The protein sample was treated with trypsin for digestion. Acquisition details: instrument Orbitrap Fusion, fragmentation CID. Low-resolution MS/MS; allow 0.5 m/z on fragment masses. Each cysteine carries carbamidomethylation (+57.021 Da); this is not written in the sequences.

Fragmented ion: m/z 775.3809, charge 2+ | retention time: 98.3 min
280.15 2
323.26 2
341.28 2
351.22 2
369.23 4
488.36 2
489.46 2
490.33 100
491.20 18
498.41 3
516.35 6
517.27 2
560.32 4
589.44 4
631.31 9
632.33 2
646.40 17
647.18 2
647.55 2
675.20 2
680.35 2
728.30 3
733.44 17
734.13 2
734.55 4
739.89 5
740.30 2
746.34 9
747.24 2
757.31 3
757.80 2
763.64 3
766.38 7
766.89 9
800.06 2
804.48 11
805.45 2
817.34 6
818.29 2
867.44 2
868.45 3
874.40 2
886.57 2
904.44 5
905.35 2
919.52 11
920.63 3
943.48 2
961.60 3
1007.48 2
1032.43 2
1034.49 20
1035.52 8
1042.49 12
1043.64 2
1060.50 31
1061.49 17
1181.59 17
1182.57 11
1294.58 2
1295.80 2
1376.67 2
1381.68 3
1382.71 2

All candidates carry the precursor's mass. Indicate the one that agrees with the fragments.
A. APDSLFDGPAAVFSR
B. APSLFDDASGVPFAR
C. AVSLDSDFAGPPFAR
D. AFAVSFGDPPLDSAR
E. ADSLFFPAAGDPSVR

Choice B, APSLFDDASGVPFAR.

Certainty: 99%
Peak annotations:
y4 490.33
b11 1060.50
y10 1034.49
y4 M+1 491.20
y7 733.44
y11 1181.59
y6 646.40
b11 M+1 1061.49
b11-H2O 1042.49
y8 804.48
y11 M+1 1182.57
y9 919.52
b6 631.31
b7 746.34
y10 M+1 1035.52
parent-H2O++ 766.38
b5 516.35
b8 817.34
y14++ 739.89
b9 904.44
b4 369.23
y5 589.44
b5-H2O 498.41
y9 M+1 920.63
y13 1381.68
b7-H2O 728.30
b10 961.60
b9-H2O 886.57
y13 M+1 1382.71
b5 M+1 517.27
a5 488.36
b11-H2O M+1 1043.64
b10-H2O 943.48
b9 M+1 905.35
b4-H2O 351.22
y8 M+1 805.45
b7 M+1 747.24
b8 M+1 818.29
b6 M+1 632.33